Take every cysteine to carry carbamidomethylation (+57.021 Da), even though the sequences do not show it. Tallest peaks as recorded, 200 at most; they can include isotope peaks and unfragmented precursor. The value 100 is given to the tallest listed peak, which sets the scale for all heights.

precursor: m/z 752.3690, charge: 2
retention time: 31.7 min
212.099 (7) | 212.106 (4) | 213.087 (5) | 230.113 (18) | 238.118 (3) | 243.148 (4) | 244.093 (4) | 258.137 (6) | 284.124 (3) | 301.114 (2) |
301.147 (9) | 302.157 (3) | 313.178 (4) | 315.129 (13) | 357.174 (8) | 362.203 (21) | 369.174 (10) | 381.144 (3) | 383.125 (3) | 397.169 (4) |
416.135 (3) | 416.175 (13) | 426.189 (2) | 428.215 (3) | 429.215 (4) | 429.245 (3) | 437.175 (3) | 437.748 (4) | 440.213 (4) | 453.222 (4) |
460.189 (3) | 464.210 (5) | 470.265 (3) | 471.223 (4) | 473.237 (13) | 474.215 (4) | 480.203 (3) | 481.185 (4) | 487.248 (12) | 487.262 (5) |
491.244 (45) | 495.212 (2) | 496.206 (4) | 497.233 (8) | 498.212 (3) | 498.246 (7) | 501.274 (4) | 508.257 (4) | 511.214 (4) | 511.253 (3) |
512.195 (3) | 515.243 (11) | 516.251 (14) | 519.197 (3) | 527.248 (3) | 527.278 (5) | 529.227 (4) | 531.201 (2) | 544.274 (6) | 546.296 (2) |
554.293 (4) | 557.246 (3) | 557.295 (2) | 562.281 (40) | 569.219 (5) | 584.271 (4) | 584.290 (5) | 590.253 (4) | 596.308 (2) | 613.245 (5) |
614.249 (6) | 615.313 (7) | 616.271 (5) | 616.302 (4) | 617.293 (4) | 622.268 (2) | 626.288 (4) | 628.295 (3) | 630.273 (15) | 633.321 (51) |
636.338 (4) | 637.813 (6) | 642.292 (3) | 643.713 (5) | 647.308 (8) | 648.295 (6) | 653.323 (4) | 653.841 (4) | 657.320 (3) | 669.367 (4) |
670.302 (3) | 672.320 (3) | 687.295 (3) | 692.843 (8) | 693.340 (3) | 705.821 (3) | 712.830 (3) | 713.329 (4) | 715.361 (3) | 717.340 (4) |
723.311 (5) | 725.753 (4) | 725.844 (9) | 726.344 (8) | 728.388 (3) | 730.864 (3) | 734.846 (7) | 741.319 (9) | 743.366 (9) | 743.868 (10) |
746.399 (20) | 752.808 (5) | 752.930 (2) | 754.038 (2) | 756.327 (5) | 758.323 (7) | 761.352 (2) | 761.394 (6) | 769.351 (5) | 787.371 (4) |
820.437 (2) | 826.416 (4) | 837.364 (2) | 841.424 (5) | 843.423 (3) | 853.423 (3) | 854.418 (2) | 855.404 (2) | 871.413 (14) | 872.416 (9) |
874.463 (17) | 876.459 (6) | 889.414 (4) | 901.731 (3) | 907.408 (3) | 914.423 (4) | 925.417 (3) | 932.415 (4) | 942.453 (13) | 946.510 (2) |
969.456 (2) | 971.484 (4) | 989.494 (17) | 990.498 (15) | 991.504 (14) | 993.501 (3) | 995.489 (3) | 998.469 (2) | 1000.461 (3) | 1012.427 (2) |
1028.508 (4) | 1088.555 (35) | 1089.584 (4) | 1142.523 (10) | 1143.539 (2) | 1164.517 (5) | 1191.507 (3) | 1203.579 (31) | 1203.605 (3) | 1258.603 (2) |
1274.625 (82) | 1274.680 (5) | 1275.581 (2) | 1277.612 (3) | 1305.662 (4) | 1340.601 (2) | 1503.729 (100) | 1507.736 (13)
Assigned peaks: 362.203 y3 +TNK, 491.244 y4 +E, 562.281 y5 +A, 633.321 y6 +A, 746.399 y7 +L, 874.463 y8 +Q, 989.494 y9 +D, 1088.555 y10 +V, 1203.579 y11 +D, 1274.625 y12 +A, 637.813 y12^2, 230.113 b2 +TQ, 301.147 b3 +A, 416.175 b4 +D, 515.243 b5 +V, 630.273 b6 +D, 758.323 b7 +Q, 871.413 b8 +L, 942.453 b9 +A, 1142.523 b11 +AE, 473.237 y4-H2O, 474.215 y4-NH3, 544.274 y5-H2O, 615.313 y6-H2O, 616.302 y6-NH3, 728.388 y7-H2O, 429.215 y8-NH3^2, 971.484 y9-H2O, 692.843 y13-H2O^2, 212.106 b2-H2O, 213.087 b2-NH3, 284.124 b3-NH3, 497.233 b5-H2O, 498.212 b5-NH3, 613.245 b6-NH3, 741.319 b7-NH3, 925.417 b9-NH3, 995.489 b10-H2O, 1340.601 b13-NH3, 487.248 a5, 843.423 a8, 743.366 p-H2O^2, 743.868 p-NH3^2, 1503.729 p, 244.093 internal DQ, 315.129 internal QAD, 357.174 internal DQL, 428.215 internal DQLA, 693.340 y13-H2O^2 M+1, 872.416 b8 M+1, 990.498 y9 M+1, 991.504 y9 M+2
Interpretation: TQADVDQLAAETNK, 0.99
Formula: C61H102N18O26
Theoretical neutral mass: 1502.7213 Da
Precursor error: +1.4 ppm
Intensity explained: 63%
Cleavages seen: 10 of 13
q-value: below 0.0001
Protein: 3-oxoacyl-[acyl-carrier protein] reductase (SAMN05444388_102619, A0A1M5JN65)
Residues: 39-52
Neutral mass: 1502.723 Da
Residues whose order the peaks leave open: T1-Q2, T12-K14

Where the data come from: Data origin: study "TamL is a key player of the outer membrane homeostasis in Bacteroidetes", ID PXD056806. Sample species: Flavobacterium johnsoniae. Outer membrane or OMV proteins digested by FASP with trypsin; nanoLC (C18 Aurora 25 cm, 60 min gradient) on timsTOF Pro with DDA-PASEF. Recorded for this sample: medium: CYE medium. Digestion protease: trypsin. Acquisition was done on timsTOF Pro.